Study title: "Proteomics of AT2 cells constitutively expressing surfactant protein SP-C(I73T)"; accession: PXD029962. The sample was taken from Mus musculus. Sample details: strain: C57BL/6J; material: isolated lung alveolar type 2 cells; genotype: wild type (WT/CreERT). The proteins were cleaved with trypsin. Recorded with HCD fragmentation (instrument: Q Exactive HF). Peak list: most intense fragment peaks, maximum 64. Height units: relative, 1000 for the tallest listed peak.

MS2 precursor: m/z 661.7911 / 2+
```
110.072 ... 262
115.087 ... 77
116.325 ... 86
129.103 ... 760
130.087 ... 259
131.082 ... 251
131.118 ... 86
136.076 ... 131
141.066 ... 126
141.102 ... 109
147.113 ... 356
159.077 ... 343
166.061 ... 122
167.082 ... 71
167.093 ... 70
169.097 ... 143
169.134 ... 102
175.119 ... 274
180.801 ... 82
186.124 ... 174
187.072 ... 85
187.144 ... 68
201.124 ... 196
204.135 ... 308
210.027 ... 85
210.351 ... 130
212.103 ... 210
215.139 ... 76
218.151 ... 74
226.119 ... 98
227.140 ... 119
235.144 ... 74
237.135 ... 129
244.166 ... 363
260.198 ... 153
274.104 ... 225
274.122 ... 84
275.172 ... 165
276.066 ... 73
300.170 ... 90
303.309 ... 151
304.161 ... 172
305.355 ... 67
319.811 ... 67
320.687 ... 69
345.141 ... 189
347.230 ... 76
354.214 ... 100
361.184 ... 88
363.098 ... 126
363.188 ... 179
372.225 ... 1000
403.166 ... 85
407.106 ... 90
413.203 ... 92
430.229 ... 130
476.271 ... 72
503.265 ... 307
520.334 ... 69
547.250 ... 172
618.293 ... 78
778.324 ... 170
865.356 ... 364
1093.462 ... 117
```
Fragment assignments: [(129.103, "y1-H2O"), (130.087, "y1-NH3"), (131.082, "a2"), (141.066, "b2-H2O"), (147.113, "y1"), (159.077, "b2"), (186.124, "y2-H2O"), (204.135, "y2"), (212.103, "b3-H2O"), (226.119, "internal PAG"), (274.104, "internal SAD"), (275.172, "y3"), (345.141, "b4"), (354.214, "y4-H2O"), (363.098, "internal SC[Carbamidomethyl]D"), (372.225, "y4"), (407.106, "internal C[Carbamidomethyl]DM"), (503.265, "y5"), (618.293, "y6"), (778.324, "y7"), (865.356, "y8"), (1093.462, "y10")]
ID: ASADLSC[Carbamidomethyl]DMPAGK
Match confidence: near certain
Modifications: carbamidomethylation on C7
Chemical formula: C52H87N15O21S2
Intensity explained: 54%
Bonds covered: 11 of 12
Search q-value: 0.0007
Neutral mass: 1321.568 Da
Order not fixed by the main ion series: A1-S2